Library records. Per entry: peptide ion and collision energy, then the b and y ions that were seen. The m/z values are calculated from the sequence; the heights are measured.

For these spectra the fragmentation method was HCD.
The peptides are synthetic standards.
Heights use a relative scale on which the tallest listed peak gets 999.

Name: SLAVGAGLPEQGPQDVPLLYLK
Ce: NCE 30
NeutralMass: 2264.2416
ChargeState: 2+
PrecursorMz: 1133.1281
MZ: [147.113,201.123,260.197,272.160,371.229,423.260,428.250,499.287,536.344,556.309,649.428,669.393,685.888,746.481,798.935,845.549,855.477,960.576,997.552,1023.547,1080.568,1185.688,1242.709,1370.768,1420.707,1499.810,1519.775,1596.863,1709.947,1766.969,1895.027]
intensity: [72,159,121,404,98,231,53,98,97,325,14,195,32,793,326,233,54,53,15,19,23,151,280,47,25,44,32,999,30,68,36]
ann: ["y1","b2","y2","b3","b4","y3","b5","b6","y4","b7","y5","b8","y12^2","y6","y14^2","y7","y15^2","y8","y19^2","b11","b12","y10","y11","y12","b15","y13","b16","y14","y15","y16","y18"]

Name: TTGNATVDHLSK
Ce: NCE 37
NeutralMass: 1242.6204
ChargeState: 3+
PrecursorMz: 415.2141
MZ: [147.113,203.103,234.145,242.648,300.161,347.229,349.695,400.219,435.738,445.204,484.288,599.315,698.383,799.431,870.468,984.511]
intensity: [560,575,948,104,52,594,99,142,50,82,891,999,740,631,252,65]
ann: ["y1","b2","y2","y4^2","y5^2","y3","y6^2","y7^2","y8^2","b5","y4","y5","y6","y7","y8","y9"]

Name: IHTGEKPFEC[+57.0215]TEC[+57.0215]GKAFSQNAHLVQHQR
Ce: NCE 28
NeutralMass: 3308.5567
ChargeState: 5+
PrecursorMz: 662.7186
MZ: [175.119,251.150,303.178,334.185,352.198,390.727,440.236,459.257,494.775,538.262,551.797,555.297,568.295,627.648,666.357,667.363,704.345,715.324,732.876,736.666,768.395,780.448,798.360,800.703,849.725,860.953,882.076,887.898,917.506,940.968,988.544,1005.490]
intensity: [163,999,75,34,96,57,185,159,34,37,31,47,281,77,46,472,76,44,339,36,443,329,98,85,49,115,238,40,170,88,68,45]
ann: ["y1","b2","y2","y5^2","b3","y6^2","y3","y7^2","y8^2","b5","y9^2","y14^3","y4","y16^3","b6","y5","y18^3","b12^2","y12^2","b19^3","y13^2","y6","b21^3","y20^3","y21^3","y15^2","y22^3","b15^2","y7","y16^2","y8","y17^2"]

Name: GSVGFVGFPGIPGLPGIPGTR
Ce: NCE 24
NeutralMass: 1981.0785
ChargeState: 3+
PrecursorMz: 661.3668
MZ: [215.624,301.151,349.203,430.241,448.219,482.782,543.325,547.287,600.346,616.362,689.896,697.399,751.377,767.941,867.505,905.452,964.557,1018.536,1172.610,1231.716,1285.694]
intensity: [30,20,700,366,41,586,26,64,58,170,37,999,78,29,53,107,396,367,174,23,208]
ann: ["y4^2","b4","y7^2","y4","b5","y10^2","y5","b6","y6","y13^2","y14^2","y7","b8","y16^2","y9","b10","y10","b11","b13","y13","b14"]

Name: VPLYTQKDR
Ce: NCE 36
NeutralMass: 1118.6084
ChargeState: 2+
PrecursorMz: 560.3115
MZ: [175.119,197.128,290.146,310.213,324.177,405.709,418.241,462.251,473.276,510.777,546.299,647.347,810.410,923.495,1020.547]
intensity: [239,217,49,51,29,136,69,122,19,685,121,499,999,631,212]
ann: ["y1","b2","y2","b3","y5^2","y6^2","y3","y7^2","b4","y8^2","y4","y5","y6","y7","y8"]

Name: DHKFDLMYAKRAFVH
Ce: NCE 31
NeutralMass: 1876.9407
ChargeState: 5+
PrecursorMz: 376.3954
MZ: [156.077,253.093,255.145,264.632,276.833,315.180,322.145,331.187,374.867,378.687,379.227,381.188,402.214,412.562,414.746,444.208,450.904,496.277,528.257,561.797,618.340,629.352,643.283,756.367,828.484,887.408,991.547]
intensity: [999,284,88,44,51,31,141,39,40,133,212,51,12,20,469,27,14,426,93,184,14,29,103,85,54,19,12]
ann: ["y1","b2","y2","b4^2","y7^3","y5^2","b5^2","y8^3","y9^3","b6^2","y6^2","b3","y3","y10^3","y7^2","b7^2","y11^3","y8^2","b4","y9^2","y10^2","y5","b5","b6","y7","b7","y8"]

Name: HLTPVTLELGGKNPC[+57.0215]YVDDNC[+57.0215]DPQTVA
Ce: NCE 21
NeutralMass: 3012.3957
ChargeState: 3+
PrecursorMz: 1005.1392
MZ: [189.123,251.150,290.171,352.198,418.230,446.250,502.792,515.282,531.303,548.319,559.814,623.861,630.309,649.367,680.883,729.409,762.451,790.340,809.424,890.956,904.383,940.490,948.399,998.004,1019.410,1055.517,1061.599,1061.962,1112.539,1118.620,1126.483,1134.437,1192.554,1233.505,1246.715,1250.068,1360.758,1362.623,1396.568,1653.652,1767.695]
intensity: [121,155,91,138,9,39,32,333,25,59,15,130,48,29,435,18,56,19,233,300,26,725,16,204,16,120,78,12,96,60,18,70,178,62,31,999,20,142,40,58,15]
ann: ["y2","b2","y3","b3","y4","b8^2","b9^2","y5","b10^2","b5","b11^2","b12^2","y6","b6","b13^2","b14^2","b7","y7","b15^2","b16^2","y8","b17^2","y16^2","b18^2","y9","b19^2","b10","y19^2","b20^2","b11","y20^2","y10","b21^2","y11","b12","b22^2","b13","b24^2","y12","y14","y15"]

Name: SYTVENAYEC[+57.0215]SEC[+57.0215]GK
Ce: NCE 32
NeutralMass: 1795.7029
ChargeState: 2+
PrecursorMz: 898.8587
MZ: [147.113,204.134,251.103,352.150,364.165,451.219,493.208,516.692,580.240,694.304,740.270,765.341,869.313,1032.376,1103.413,1217.456,1217.478,1346.499,1445.567,1546.615]
intensity: [62,150,594,630,614,62,208,17,410,13,697,99,638,999,507,689,689,673,230,124]
ann: ["y1","y2","b2","b3","y3","b4","y4","y8^2","y5","b6","y6","b7","y7","y8","y9","y10","b10","y11","y12","y13"]

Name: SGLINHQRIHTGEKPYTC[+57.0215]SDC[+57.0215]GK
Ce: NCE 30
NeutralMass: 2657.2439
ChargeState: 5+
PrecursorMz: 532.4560
MZ: [145.061,147.113,204.134,258.145,364.165,479.192,544.213,566.224,578.820,679.647,725.334,726.255,763.348,827.302]
intensity: [530,403,192,352,669,280,244,303,223,398,596,331,999,470]
ann: ["b2","y1","y2","b3","y3","y4","y9^2","y5","b10^2","y17^3","y18^3","y6","y19^3","y7"]

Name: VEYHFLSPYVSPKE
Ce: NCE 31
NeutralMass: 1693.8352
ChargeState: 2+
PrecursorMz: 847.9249
MZ: [148.060,229.118,276.155,373.208,460.240,529.241,559.309,618.308,652.338,676.309,710.351,722.372,733.869,789.393,798.391,819.425,876.425,906.457,1019.541,1136.541,1166.609,1235.609,1303.668,1322.642]
intensity: [47,182,336,999,630,362,82,64,257,379,17,27,168,272,65,313,323,294,277,124,346,111,85,103]
ann: ["y1","b2","y2","y3","y4","b4","y5","b10^2","y11^2","b5","b12^2","y6","y12^2","b6","y13^2","y7","b7","y8","y9","b9","y10","b10","y11","b11"]

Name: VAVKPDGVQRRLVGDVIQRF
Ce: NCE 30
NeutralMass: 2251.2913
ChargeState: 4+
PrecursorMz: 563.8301
MZ: [166.086,171.113,270.181,398.276,450.246,467.261,530.974,548.322,563.330,563.997,586.664,610.356,619.015,661.713,662.398,694.736,718.415,821.979]
intensity: [319,220,25,20,25,102,156,433,30,171,93,50,999,346,229,678,273,22]
ann: ["y1","b2","b3","b4","y3","y8^2","b15^3","y14^3","y4","b16^3","y15^3","b6","y16^3","y17^3","y5","y18^3","y19^3","y14^2"]